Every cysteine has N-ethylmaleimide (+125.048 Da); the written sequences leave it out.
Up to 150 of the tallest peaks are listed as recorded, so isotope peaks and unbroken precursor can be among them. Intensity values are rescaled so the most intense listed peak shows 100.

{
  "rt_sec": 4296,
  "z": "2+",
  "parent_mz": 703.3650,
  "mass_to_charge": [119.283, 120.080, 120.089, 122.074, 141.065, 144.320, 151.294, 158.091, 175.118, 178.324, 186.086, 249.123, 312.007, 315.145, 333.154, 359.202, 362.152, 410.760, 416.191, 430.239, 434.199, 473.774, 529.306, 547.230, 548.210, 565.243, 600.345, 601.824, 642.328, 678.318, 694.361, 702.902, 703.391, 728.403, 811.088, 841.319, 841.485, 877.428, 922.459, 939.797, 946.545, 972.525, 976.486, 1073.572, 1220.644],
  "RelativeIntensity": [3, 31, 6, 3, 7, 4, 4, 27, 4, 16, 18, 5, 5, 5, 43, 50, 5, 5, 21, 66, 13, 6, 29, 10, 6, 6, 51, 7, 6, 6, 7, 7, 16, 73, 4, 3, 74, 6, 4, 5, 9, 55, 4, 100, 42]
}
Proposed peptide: NAFTMLQAVAPSR
Estimated confidence: 99%
Mods: none
Elemental formula: C61H100N18O18S
Precursor mass error: -2.1 ppm
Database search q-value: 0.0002
Assigned peaks:
y1: 175.12
y3: 359.20
y4: 430.24
y5: 529.31
y6: 600.35
y7: 728.40
y8: 841.49
y9: 972.53
y10: 1073.57
y11: 1220.64
b2: 186.09
b3: 333.15
b4: 434.20
b5: 565.24
b6: 678.32
b8: 877.43
b9: 976.49
y11-H2O 2+: 601.82
b3-H2O: 315.15
b4-H2O: 416.19
b5-H2O: 547.23
b5-NH3: 548.21
a2: 158.09
p-H2O 2+: 694.36
internal FT: 249.12
immonium F: 120.08

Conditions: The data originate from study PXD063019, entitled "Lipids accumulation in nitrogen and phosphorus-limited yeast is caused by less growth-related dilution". Species listed for the study: Yarrowia lipolytica and Rhodotorula toruloides. Recorded for this sample: strain: IFO0880; material: cells; method: label-free data-dependent acquisition, Orbitrap Fusion Lumos. Digestion of the proteins employed trypsin. For these spectra the fragmentation method was HCD.